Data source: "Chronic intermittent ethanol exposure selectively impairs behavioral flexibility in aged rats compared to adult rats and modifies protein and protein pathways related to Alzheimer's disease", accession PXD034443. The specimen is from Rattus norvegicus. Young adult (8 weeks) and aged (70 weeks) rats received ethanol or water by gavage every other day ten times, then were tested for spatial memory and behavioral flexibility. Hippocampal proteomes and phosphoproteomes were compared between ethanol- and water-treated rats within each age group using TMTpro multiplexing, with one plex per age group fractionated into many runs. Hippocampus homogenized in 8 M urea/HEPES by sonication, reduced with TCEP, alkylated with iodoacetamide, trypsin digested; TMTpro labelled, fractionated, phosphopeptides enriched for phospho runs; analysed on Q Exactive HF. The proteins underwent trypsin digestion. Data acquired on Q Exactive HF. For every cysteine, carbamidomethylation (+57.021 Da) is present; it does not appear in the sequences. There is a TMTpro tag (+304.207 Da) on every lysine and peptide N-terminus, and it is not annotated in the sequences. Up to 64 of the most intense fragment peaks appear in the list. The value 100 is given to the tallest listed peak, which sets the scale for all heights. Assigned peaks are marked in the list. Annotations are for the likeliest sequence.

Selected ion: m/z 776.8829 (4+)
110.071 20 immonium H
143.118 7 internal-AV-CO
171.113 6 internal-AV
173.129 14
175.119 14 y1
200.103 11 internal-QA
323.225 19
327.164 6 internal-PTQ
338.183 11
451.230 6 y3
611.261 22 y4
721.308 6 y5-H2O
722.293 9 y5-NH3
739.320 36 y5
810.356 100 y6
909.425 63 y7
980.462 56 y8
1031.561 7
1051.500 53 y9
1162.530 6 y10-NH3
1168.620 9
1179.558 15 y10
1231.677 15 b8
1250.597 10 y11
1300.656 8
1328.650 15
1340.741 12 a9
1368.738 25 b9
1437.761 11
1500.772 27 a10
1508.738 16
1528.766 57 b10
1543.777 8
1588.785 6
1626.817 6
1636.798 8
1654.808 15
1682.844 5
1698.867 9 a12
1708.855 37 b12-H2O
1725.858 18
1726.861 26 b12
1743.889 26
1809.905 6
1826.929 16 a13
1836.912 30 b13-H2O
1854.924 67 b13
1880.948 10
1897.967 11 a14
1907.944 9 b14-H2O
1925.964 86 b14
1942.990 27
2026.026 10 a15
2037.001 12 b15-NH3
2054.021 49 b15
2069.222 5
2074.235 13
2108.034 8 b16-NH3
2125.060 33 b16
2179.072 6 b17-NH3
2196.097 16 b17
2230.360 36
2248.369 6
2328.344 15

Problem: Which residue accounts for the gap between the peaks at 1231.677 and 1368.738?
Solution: The two peaks differ by 137.061; this matches histidine (H), residue mass 137.059.

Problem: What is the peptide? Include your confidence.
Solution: TVHQNSIFHCPTQAQAAVAQCFER
Certainty: 99%

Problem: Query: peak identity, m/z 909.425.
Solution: The annotation at m/z 909.425 is y7, which stands for the last 7 residues (VAQCFER), charge 1+.

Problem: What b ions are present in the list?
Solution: b8, b9, b10, b12, b13, b14, b15, b16 and b17.

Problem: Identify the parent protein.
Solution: Kynurenine--oxoglutarate transaminase 1 (Kyat1, Q08415), residues 271 to 294.